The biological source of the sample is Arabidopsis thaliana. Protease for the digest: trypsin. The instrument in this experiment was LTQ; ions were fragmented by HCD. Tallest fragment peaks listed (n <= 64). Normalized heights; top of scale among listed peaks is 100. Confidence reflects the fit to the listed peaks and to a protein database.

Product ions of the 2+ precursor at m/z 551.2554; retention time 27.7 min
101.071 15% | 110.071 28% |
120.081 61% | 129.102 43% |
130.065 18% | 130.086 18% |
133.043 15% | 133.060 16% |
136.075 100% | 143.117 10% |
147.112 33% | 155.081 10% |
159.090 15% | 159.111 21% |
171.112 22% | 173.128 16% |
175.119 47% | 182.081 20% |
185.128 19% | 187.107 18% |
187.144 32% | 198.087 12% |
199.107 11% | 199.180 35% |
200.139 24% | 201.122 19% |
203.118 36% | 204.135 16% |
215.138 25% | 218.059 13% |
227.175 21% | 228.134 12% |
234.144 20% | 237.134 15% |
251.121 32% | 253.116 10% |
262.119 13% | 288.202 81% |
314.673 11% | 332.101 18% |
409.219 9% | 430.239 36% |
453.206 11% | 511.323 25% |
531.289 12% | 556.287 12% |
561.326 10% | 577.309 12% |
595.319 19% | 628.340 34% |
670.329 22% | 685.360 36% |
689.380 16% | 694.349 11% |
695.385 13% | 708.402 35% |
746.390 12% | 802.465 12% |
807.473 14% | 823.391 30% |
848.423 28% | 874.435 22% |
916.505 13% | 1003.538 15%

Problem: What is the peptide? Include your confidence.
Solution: FMEQLYDR
How sure: 0.95

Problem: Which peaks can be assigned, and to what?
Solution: 101.07 imm. Q, 120.08 imm. F, 136.08 imm. Y, 175.12 y_1, 251.12 a_2, 453.21 y_3, 694.35 y_5, 823.39 y_6

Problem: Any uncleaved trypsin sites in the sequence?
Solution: None present.